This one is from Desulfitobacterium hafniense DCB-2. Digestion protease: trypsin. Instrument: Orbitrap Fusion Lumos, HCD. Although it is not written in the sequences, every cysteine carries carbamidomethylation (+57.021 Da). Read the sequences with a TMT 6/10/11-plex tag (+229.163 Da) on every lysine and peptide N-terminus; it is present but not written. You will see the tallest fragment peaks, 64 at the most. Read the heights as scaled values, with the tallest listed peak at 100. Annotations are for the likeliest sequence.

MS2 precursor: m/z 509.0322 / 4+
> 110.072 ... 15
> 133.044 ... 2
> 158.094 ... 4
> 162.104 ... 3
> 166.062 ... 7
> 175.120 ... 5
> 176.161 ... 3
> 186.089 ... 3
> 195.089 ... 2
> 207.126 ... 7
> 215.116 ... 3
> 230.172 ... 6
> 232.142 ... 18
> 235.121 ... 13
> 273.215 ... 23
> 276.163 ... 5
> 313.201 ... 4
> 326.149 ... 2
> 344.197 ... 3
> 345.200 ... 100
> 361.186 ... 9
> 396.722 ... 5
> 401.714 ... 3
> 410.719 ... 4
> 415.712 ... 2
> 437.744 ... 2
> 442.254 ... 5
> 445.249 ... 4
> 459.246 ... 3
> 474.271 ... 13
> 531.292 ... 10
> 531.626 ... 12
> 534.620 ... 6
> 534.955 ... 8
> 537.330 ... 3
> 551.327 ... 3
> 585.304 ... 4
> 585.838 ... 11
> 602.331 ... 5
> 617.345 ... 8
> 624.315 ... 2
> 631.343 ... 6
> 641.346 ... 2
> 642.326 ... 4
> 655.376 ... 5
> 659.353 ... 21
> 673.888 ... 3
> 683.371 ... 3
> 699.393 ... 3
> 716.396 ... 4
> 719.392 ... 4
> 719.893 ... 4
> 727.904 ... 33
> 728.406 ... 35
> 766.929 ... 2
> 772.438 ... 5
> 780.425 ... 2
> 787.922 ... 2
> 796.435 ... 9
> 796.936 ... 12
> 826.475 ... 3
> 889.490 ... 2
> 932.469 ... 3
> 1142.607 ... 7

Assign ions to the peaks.
* 345.200 = b1
* 728.406 = y13++ 13C
* 727.904 = y13++
* 659.353 = y6
* 232.142 = y2
* 110.072 = imm. H
* 235.121 = internal-PH
* 474.271 = y4
* 796.936 = y14++ 13C
* 531.626 = y14+++ 13C
* 531.292 = y14+++
* 796.435 = y14++
* 361.186 = y3
* 1142.607 = y10
* 207.126 = internal-PH-CO
* 631.343 = b9++
* 230.172 = intact tag
* 602.331 = y5
* 175.120 = y1
* 442.254 = b2
* 772.438 = y7
* 158.094 = y1-NH3
* 585.304 = y5-NH3
* 642.326 = y6-NH3
* 716.396 = b11++
* 719.893 = y13-NH3++ 13C
* 313.201 = internal-GVR
* 719.392 = y13-NH3++
* 215.116 = y2-NH3
* 186.089 = internal-GQ
* 699.393 = y12++
* 551.327 = b8++
* 932.469 = y8
* 133.044 = imm. C(cam)
* 787.922 = y14-NH3++
* 780.425 = b12++
* 641.346 = y6-H2O
* 437.744 = b6-NH3++
* 195.089 = internal-HG

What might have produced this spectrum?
{"DPHGVRPLCIGQLEGR": "99%"}

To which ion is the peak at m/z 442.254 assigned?
m/z: 442.254 | Ion: b2 | Description: the first 2 residues (DP), charge 1+

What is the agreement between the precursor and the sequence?
The computed m/z is 509.0283; the error is therefore +7.7 ppm.

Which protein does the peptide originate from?
Amidophosphoribosyltransferase (purF, B8FP02), residues 187 to 202.